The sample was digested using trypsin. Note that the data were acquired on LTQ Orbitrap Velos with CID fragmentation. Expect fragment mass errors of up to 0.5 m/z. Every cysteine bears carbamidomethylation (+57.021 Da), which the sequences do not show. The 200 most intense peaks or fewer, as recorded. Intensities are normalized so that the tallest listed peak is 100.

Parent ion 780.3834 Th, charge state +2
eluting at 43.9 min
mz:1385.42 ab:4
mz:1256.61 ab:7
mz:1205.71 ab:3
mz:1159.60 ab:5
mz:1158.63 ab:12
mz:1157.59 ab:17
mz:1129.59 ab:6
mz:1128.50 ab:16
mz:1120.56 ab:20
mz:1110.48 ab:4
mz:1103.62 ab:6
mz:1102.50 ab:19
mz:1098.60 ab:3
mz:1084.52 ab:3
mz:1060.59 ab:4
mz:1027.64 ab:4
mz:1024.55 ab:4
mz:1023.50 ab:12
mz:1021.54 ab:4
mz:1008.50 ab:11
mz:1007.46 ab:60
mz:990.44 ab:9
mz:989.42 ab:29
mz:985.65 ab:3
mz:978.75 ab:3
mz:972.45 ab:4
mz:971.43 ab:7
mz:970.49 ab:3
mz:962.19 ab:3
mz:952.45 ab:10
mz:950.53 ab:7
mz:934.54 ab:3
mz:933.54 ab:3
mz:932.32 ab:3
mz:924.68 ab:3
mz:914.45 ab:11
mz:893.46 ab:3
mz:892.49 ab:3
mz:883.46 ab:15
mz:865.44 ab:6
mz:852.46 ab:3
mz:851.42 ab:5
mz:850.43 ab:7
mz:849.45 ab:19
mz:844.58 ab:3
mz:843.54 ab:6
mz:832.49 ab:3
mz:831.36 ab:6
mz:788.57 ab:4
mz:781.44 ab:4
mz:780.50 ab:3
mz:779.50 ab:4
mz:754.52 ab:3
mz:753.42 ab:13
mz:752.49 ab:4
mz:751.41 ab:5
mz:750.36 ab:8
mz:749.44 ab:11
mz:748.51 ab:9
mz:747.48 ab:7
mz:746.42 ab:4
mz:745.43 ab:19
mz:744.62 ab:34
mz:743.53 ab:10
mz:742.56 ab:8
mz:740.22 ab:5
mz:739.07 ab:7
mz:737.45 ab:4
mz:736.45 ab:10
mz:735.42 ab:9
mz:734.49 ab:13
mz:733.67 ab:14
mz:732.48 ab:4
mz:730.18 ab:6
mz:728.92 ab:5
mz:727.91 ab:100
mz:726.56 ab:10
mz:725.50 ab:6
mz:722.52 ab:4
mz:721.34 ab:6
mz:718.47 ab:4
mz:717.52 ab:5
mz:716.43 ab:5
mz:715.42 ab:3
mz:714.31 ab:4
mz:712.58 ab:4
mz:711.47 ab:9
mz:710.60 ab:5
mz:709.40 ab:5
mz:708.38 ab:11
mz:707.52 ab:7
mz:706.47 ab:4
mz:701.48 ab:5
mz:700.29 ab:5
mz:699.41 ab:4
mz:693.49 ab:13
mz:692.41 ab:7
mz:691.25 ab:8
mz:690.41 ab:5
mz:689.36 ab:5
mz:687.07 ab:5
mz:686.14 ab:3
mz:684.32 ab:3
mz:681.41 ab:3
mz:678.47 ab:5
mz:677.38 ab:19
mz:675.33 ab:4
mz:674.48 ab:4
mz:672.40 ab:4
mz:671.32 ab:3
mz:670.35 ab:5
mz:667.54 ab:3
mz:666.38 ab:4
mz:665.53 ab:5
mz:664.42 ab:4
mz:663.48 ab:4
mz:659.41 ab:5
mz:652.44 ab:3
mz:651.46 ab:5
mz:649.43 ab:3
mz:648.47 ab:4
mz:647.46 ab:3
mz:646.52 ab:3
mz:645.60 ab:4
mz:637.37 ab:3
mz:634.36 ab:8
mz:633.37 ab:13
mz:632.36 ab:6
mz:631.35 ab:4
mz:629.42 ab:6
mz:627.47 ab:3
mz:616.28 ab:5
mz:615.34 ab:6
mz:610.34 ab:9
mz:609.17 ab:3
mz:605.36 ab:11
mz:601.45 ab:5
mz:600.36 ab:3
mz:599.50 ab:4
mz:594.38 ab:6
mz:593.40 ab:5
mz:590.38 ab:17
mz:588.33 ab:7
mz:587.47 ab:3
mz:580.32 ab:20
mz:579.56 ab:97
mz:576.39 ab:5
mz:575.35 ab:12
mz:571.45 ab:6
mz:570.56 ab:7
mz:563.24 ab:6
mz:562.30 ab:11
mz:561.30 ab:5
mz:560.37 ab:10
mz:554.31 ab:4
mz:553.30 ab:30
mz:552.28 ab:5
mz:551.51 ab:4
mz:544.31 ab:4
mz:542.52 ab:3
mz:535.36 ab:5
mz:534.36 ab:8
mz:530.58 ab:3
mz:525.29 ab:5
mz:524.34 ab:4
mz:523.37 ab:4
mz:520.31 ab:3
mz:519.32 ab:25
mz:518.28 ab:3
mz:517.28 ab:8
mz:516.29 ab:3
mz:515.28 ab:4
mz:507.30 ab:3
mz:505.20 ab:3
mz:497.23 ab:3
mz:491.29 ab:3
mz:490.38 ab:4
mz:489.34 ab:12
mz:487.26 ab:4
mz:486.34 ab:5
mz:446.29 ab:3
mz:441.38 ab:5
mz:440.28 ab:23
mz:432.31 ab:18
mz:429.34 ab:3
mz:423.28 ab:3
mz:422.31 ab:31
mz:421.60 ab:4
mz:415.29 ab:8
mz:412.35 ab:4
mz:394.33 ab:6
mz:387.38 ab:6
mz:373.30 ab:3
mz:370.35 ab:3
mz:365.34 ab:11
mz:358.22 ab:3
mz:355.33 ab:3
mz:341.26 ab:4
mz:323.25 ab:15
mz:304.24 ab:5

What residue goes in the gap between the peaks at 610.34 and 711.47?
The match is threonine (T): gap 101.13, residue mass 101.05.

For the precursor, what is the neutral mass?
In daltons, 1558.752, from (m/z − 1.00728) × 2.

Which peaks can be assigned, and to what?
y2 (304.24); b4-H2O (323.25); b4 (341.26); b5-H2O (422.31); y4 (432.31); b5 (440.28); b5 iso1 (441.38); y5 (519.32); y5 iso1 (520.31); b6 (553.30); b6 iso1 (554.31); y6 (590.38); b7 (610.34); y7 (677.38); y7 iso1 (678.47); b8-H2O (693.49); b8 (711.47); b8 iso1 (712.58); y9 (849.45); y9 iso1 (850.43); b10-H2O (865.44); b10 (883.46); y10 (950.53); b11-H2O (952.45); b11 (970.49); y11 (1007.46); y11 iso1 (1008.50); b12-H2O (1023.50); y12 (1120.56); b13 (1128.50); b13 iso1 (1129.59); a14 (1157.59); b15 (1256.61)

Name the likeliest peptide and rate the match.
#1 [Gln->pyro-Glu]-QGATVIGTATSASGAER | 99%

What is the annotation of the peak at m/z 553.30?
m/z 553.30, ion b6, the first 6 residues (QGATVI), charge 1+.

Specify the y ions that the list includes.
y2, y4, y5, y6, y7, y9, y10, y11 and y12.